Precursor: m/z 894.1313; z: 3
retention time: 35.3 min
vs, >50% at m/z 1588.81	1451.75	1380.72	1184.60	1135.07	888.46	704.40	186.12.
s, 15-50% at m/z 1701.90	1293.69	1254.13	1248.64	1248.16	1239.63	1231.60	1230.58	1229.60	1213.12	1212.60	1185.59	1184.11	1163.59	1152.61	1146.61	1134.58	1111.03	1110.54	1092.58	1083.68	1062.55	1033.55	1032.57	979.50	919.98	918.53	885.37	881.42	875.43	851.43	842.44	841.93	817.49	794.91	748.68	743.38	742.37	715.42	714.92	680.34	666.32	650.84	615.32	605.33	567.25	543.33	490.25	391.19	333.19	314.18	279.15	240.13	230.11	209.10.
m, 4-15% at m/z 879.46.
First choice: K(cam)QVSDGVAHIHASFNNTIVTITDR [uncertain, 50%] or (cam)-KQVSDGVAHIHASFNNTIVTITDR [outside chance, 35%]
Observed mass: 2679.372 Da
Marked peaks for the leading candidate: 391.19 (y3), 605.33 (y5), 704.40 (y6), 918.53 (y8), 1032.57 (y9), 1146.61 (y10), 1293.69 (y11), 1380.72 (y12), 1451.75 (y13), 1588.81 (y14), 794.91 (y14(2+)), 1701.90 (y15), 919.98 (y16(2+)), 1033.55 (y19(2+)), 1134.58 (y21(2+)), 1184.11 (y22(2+)), 314.18 (b2), 842.44 (b8), 979.50 (b9), 490.25 (b9(2+)), 1092.58 (b10), 650.84 (b12(2+)), 1239.63 (y23-NH3(2+)), 888.46 (parent-NH3(3+)), 209.10 (int AH), 1135.07 (y21(2+) iso1), 1184.60 (y22(2+) iso1)

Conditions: Conditions of this sample: method: data-dependent acquisition. Enzyme used for proteolysis: trypsin. Dissociation method: HCD.